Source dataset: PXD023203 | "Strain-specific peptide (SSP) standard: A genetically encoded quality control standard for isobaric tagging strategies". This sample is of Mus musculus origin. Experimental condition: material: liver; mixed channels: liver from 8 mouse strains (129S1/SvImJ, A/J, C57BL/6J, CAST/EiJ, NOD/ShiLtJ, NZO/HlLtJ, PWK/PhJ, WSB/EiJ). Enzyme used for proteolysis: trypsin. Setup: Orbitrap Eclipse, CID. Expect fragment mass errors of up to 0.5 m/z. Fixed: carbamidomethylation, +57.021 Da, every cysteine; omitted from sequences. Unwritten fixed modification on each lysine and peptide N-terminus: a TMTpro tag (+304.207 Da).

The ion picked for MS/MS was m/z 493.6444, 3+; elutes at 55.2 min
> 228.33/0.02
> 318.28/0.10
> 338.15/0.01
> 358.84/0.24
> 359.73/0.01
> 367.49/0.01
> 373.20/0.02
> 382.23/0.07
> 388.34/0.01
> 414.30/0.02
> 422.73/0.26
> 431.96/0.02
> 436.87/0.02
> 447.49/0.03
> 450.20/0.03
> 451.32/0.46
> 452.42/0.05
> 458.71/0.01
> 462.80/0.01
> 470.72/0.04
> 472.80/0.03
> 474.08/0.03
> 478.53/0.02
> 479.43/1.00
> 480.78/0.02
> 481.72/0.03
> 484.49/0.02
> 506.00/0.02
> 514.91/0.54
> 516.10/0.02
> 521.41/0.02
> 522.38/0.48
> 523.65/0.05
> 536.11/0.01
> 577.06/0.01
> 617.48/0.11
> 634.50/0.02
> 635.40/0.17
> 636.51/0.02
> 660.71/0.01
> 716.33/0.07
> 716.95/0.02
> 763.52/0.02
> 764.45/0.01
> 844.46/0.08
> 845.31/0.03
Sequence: PTNVQLAK - confident
Mods: only the fixed ones
Molecular formula: C54[13C]14H117N13[15N]4O18
Calculated monoisotopic mass: 1477.9114 Da
Share of listed intensity explained: 87%
Neutral mass: 1477.911 Da
Peak identities: 318.28 y(3)^2, 358.84 b(4)^2, 382.23 y(4)^2, 422.73 b(5)^2, 431.96 y(5)^2, 451.32 y(1), 452.42 y(1) isotope, 479.43 b(6)^2, 514.91 b(7)^2, 522.38 y(2), 617.48 b(3) or y(3)-H2O, 635.40 y(3), 636.51 y(3) isotope, 716.33 b(4), 763.52 y(4), 764.45 y(4) isotope, 844.46 b(5), 845.31 b(5) isotope